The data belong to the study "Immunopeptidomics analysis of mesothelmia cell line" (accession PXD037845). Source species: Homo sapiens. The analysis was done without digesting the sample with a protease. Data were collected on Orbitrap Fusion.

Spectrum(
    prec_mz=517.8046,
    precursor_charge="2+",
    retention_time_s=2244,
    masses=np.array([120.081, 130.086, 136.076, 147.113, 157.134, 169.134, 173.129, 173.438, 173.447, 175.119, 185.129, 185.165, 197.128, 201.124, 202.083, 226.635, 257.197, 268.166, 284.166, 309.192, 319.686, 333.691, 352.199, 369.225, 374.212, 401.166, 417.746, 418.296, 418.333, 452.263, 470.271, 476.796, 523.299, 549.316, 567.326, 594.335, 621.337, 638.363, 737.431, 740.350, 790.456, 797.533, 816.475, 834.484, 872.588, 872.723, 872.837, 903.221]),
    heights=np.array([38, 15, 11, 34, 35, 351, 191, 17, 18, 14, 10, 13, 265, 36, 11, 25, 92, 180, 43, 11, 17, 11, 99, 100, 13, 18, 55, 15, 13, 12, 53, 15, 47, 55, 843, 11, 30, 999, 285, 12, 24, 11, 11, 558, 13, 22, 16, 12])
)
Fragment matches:
175.119 → y1
369.225 → y3
470.271 → y4
567.326 → y5
284.166 → y5 2+
638.363 → y6
319.686 → y6 2+
737.431 → y7
834.484 → y8
417.746 → y8 2+
201.124 → b2
352.199 → y3-NH3
452.263 → y4-H2O
549.316 → y5-H2O
621.337 → y6-NH3
816.475 → y8-H2O
173.129 → a2
169.134 → int PV-CO
197.128 → int PV
268.166 → int PVA
Proposed peptides:
  SIPVAPTPPR: 99%
Formula: C47H79N13O13 | Theoretical neutral mass: 1033.5920 Da | Explained intensity: 88% | Cleavages seen: 7 of 9 | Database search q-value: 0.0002 | Organism: Homo sapiens | Stretches of unproven order: S1-I2